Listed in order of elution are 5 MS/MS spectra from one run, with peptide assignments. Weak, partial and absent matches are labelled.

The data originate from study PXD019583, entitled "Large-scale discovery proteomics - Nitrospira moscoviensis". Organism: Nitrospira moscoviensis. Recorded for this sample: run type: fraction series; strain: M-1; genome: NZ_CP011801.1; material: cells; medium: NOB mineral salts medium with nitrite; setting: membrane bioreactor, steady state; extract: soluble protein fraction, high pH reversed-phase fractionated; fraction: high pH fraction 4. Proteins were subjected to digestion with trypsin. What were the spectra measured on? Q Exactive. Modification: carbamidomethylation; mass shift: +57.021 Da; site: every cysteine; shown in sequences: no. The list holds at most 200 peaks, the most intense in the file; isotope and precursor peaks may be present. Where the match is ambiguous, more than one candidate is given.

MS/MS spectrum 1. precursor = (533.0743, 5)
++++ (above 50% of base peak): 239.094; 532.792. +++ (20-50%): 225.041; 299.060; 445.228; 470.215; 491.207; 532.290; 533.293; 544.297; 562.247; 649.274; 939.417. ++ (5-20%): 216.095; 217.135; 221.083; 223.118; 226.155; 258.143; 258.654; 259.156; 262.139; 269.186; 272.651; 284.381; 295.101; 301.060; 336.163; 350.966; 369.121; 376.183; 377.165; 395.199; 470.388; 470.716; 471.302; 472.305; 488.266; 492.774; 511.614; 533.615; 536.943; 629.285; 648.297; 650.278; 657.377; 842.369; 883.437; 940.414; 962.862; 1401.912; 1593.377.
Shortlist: {"KLSKPCQNKTEISQVGTISANN(+0.98)DK": "40%", "KLSKPCQNKTEISQVGTISAN(+0.98)NDK": "20%"}
The doubt is over which residue is modified.
Ion assignments for the leading candidate: y2 (262.14), y3 (377.17), y4 (491.21), y5 (562.25), y6 (649.27), y6 13C (650.28)

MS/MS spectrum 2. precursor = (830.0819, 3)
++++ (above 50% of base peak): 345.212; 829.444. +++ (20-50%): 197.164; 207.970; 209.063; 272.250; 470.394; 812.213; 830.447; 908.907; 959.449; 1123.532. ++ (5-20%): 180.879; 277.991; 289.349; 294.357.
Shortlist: {"KIIVDTYGGHGSHGGGAFSGKDPTK selected as M+2": "60%"}
Ion assignments: y3 (345.21), y19^2 (908.91), y20^2 (959.45)

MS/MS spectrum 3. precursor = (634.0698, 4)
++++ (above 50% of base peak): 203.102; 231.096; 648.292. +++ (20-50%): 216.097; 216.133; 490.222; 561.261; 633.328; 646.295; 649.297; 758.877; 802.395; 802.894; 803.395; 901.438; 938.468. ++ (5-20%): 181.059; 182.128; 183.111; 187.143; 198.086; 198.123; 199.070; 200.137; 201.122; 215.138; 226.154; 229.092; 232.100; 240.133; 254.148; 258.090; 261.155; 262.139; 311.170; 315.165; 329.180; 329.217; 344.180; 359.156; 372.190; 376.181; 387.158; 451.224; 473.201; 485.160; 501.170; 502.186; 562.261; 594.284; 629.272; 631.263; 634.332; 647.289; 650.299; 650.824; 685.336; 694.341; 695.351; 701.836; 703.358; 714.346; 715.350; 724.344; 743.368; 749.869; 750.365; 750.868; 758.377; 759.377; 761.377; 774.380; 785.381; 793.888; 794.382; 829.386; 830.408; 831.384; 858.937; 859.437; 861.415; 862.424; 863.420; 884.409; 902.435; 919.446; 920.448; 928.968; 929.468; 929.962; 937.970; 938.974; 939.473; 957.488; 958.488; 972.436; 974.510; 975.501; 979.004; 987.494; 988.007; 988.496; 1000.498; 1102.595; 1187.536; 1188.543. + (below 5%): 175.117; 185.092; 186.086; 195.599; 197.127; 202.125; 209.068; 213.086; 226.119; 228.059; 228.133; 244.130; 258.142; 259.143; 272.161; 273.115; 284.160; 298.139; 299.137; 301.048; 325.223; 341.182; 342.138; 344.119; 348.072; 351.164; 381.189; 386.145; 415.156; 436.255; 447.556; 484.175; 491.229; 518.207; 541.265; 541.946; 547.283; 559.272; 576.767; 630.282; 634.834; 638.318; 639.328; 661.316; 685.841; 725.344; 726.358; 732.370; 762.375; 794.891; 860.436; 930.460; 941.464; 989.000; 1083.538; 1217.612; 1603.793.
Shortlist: {"LSKPCQN(+0.98)KTEISQVGTISANNDK": "90%", "LSKPCQ(+0.98)NKTEISQVGTISANNDK": "5%"}
The doubt is over which residue is modified.
Modifications: deamidation on N7 | Formula: C104H177N31O40S | Error: +0.4 ppm | Protein match: Chaperonin GroEL (groEL, A0A0K2G9S5)
Ion assignments for the leading candidate: b2-H2O (183.11), b2 (201.12), b2 13C (202.13), VGT-H2O internal (240.13), y2-H2O (244.13), GTI-H2O internal (254.15), VGT internal (258.14), y2 (262.14), GTI internal (272.16), ISQ-H2O internal (311.17), SQV internal (315.17), ISQ internal (329.18), b3 (329.22), NND internal (344.12), TEI internal (344.18), y3-NH3 (359.16), y7-H2O^2 (372.19), y3 (376.18), y7^2 (381.19), PCQ internal (386.15), SANN internal (387.16), ANND internal (415.16), y9-H2O^2 (451.22), y4-NH3 (473.20), y4 (490.22), y4 13C (491.23), PCQN(+0.98) internal (501.17), y5 (561.26), y5 13C (562.26), b10^2 (594.28), PCQN(+0.98)K internal (629.27), y6-NH3 (631.26), y6 (648.29), y6 13C (649.30), y6 13C2 (650.30), b11^2 (650.82), b12-H2O^2 (685.34), b12-H2O^2 13C (685.84), b12^2 (694.34), b6 (714.35), b6 13C (715.35), y7-H2O (743.37), b13-NH3^2 (749.87), b13-NH3^2 13C (750.37), b13-NH3^2 13C2 (750.87), b13^2 (758.38), b13^2 13C (758.88), b13^2 13C2 (759.38), y7 (761.38), y7 13C (762.38), b7 (829.39), y9-H2O (901.44), y9-H2O 13C (902.44), y9 (919.45), y9 13C (920.45), b8 (957.49), b8 13C (958.49), y10-H2O (1000.50)

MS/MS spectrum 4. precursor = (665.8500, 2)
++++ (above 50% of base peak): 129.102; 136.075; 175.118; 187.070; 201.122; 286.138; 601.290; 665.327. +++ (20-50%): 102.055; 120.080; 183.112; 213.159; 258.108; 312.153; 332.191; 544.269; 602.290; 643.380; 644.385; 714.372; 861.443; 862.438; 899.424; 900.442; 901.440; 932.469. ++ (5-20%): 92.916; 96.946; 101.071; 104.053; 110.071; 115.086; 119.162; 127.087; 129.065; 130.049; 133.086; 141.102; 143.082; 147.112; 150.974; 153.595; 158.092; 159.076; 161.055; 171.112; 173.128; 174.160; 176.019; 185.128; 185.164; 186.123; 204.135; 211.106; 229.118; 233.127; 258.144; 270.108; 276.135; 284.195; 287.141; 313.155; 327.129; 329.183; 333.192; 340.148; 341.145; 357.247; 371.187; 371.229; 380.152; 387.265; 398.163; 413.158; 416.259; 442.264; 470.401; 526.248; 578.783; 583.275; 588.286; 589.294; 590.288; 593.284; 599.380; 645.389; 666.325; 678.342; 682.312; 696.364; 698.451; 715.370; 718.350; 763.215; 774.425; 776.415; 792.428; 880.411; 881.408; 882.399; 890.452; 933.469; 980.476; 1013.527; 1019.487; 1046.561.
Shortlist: {"GEVLAFLGPN(+0.98)GAGK": "98%"}
Modifications: deamidation on N10 | Formula: C60H95N15O19 | Error: -5.6 ppm | Protein match: ABC-type transport system, ATPase component (NITMOv2_1175, A0A0K2G9F7)
Ion assignments: immonium E (102.06), immonium F (120.08), y1-H2O (129.10), y1 (147.11), a2 (159.08), y2-H2O (186.12), b2 (187.07), y2 (204.14), a3 (258.14), GPN(+0.98) internal (270.11), VLA internal (284.20), b3 (286.14), b3 13C (287.14), GPN(+0.98)G internal (327.13), y4 (332.19), y4 13C (333.19), PN(+0.98)GA internal (341.15), PN(+0.98)GAG internal (398.16), y6 (544.27), y7 (601.29), y7 13C (602.29), y8 (714.37), y8 13C (715.37), y9 (861.44)

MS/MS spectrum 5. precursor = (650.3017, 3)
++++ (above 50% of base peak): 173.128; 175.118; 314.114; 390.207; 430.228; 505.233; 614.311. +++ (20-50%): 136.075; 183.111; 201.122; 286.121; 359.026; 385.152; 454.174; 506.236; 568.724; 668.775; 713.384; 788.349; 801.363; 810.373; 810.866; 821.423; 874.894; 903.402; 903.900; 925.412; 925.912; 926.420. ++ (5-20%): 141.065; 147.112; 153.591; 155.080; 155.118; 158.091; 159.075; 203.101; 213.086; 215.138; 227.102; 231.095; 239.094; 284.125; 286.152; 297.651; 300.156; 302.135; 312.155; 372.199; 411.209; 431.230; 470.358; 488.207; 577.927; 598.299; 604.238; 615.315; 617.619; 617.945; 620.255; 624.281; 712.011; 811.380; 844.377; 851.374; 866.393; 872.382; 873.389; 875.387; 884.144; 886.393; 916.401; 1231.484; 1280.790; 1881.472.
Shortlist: {"VTEAVITVPAYFDDSQR plus a calcium ion in place of two protons (+37.947 Da), site not determined": "90%"}
Protein match: Chaperone protein DnaK (dnaK, A0A0K2GDF1)
Ion assignments: immonium Y (136.08), y1-NH3 (158.09), a2 (173.13), y1 (175.12), b2-H2O (183.11), b2 (201.12), TE-CO internal (203.10), TE-H2O internal (213.09), IT internal (215.14), TE internal (231.10), TEA-H2O internal (284.13), y2-NH3 (286.15), EAV internal (300.16), TEA internal (302.14), b3-H2O (312.16), y3-H2O (372.20), y3 (390.21), VPAY internal (431.23), y4-NH3 (488.21), y4 (505.23), y4 13C (506.24), y9^2 (568.72), y11^2 (668.78), y14-H2O^2 (801.36), y14^2 (810.37), y15^2 (874.89), y16-H2O^2 (916.40), y16^2 (925.41), y16^2 13C (925.91), y16^2 13C2 (926.42)